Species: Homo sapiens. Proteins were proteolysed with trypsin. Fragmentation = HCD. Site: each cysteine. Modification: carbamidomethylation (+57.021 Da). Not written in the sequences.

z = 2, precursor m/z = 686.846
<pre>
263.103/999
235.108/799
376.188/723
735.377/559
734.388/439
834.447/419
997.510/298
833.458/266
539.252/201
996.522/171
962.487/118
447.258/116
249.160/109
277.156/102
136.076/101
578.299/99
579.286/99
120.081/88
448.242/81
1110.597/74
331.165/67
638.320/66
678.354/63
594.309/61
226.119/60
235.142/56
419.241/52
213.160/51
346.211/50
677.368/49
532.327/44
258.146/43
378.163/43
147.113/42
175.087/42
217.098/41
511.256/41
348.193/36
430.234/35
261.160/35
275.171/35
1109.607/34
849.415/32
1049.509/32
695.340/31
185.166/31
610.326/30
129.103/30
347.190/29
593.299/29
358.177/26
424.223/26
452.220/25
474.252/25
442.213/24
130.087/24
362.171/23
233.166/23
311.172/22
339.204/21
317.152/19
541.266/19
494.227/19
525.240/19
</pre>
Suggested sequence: DFLYVGVMTAQ(+0.98)K
Certainty: 60%
Other possibilities: DFLYVGVMTAQK isolated at M+1 (confidence 40%)
The 1 Da shift has two readings: isotope or deamidation.
From protein: Chondroitin sulfate synthase 3 (CHSY3, Q70JA7)
Organism: Homo sapiens
Precursor neutral mass: 1371.677 Da
Peak identities under the best match: b2 = 263.103, a2 = 235.108, b3 = 376.188, y7 = 735.377, y8 = 834.447, y9 = 997.510, b4 = 539.252, internal LY-CO = 249.160, internal LY = 277.156, Y immonium = 136.076, y5 = 579.286, F immonium = 120.081, y4 = 448.242, y10 = 1110.597, y6-NH3++ = 331.165, b5 = 638.320, y6 = 678.354, y2-H2O = 258.146, y1 = 147.113, a4 = 511.256, a3 = 348.193, y4-H2O = 430.234, internal FL = 261.160, b6 = 695.340, a5 = 610.326, y1-H2O = 129.103, y3 = 347.190, b3-H2O = 358.177, internal FLY = 424.223, y1-NH3 = 130.087, internal FL-CO = 233.166